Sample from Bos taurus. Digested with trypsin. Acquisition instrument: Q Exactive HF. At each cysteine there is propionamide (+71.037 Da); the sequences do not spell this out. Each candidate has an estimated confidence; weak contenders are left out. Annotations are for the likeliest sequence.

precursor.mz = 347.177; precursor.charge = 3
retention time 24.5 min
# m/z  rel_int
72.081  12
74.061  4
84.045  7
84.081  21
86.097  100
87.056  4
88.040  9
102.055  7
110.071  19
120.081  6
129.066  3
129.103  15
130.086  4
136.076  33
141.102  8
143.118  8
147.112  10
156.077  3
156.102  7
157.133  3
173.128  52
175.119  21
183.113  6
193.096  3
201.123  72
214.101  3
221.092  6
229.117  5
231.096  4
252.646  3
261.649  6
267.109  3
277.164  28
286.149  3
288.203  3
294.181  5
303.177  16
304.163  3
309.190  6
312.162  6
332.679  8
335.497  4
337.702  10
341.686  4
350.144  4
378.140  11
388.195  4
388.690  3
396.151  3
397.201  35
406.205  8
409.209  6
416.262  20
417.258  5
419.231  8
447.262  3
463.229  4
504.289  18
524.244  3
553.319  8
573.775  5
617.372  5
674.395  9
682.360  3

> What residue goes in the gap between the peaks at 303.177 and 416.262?
Here the gap is 113.085, a match for leucine or isoleucine (L/I) with its residue mass of 113.084.

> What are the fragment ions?
| m/z | ion |
|---|---|
| 175.119 | y1 |
| 303.177 | y2 |
| 416.262 | y3 |
| 553.319 | y4 |
| 277.164 | y4++ |
| 682.360 | y5 |
| 341.686 | y5++ |
| 406.205 | y6++ |
| 229.117 | b2 |
| 286.149 | y2-NH3 |
| 332.679 | y5-H2O++ |
| 397.201 | y6-H2O++ |
| 88.040 | a1 |
| 201.123 | a2 |
| 267.109 | internal EH |
| 378.140 | internal EEH-H2O |
| 396.151 | internal EEH |
| 84.045 | Imm-E-H2O |
| 86.097 | Imm-L/I |
| 102.055 | Imm-E |
| 110.071 | Imm-H |

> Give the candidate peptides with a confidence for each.
DIEEHLQR 99%

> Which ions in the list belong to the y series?
y1, y2, y3, y4, y5 and y6.

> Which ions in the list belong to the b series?
b2.

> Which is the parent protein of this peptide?
E3 ubiquitin-protein ligase CHIP (STUB1, E1B7G3), residues 545 to 552 (other genes whose proteins hold it: 2).

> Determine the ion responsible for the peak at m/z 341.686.
m/z 341.686 is y5++: the last 5 residues (EHLQR), charge 2+.